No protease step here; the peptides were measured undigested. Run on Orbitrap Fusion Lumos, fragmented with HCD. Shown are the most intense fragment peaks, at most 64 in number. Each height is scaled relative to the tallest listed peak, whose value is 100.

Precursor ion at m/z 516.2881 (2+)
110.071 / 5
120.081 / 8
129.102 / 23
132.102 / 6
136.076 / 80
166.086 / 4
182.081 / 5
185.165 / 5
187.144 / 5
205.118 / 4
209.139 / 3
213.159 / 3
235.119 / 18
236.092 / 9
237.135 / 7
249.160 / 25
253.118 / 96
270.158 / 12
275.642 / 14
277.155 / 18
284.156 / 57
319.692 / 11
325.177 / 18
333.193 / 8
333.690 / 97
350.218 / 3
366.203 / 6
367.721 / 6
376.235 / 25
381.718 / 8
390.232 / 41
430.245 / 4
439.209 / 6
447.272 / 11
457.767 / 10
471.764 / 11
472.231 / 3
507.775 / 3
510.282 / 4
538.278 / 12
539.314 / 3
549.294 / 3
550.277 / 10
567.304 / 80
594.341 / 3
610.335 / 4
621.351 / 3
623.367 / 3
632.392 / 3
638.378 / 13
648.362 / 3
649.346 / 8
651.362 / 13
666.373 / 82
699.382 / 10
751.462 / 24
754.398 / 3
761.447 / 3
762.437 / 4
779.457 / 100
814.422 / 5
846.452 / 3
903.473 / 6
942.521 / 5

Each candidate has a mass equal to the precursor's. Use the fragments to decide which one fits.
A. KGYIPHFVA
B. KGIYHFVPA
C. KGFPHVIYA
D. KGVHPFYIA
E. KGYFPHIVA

KGFPHVIYA, option C. Totals of matched b and y ions: 4 for A, 4 for B, 15 for C, 8 for D and 4 for E.

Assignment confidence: 99%
Fragment assignments:
110.071 → immonium H
120.081 → immonium F
136.076 → immonium Y
185.165 → internal VI-CO
209.139 → internal HV-CO
213.159 → internal VI
235.119 → internal PH
237.135 → internal HV
249.160 → internal IY-CO
253.118 → y2
275.642 → b5-NH3^2
277.155 → internal IY
284.156 → b5^2
325.177 → b6-NH3^2
333.193 → b3
333.690 → b6^2
350.218 → internal HVI
366.203 → y3
381.718 → b7-NH3^2
390.232 → b7^2
430.245 → b4
439.209 → internal GFPH
447.272 → internal PHVI
471.764 → b8^2
507.775 → p-NH3^2
539.314 → a5
549.294 → b5-H2O
550.277 → b5-NH3
567.304 → b5
610.335 → internal PHVIY
638.378 → a6
648.362 → b6-H2O
649.346 → b6-NH3
666.373 → b6
699.382 → y6
751.462 → a7
761.447 → b7-H2O
762.437 → b7-NH3
779.457 → b7
846.452 → y7
903.473 → y8
942.521 → b8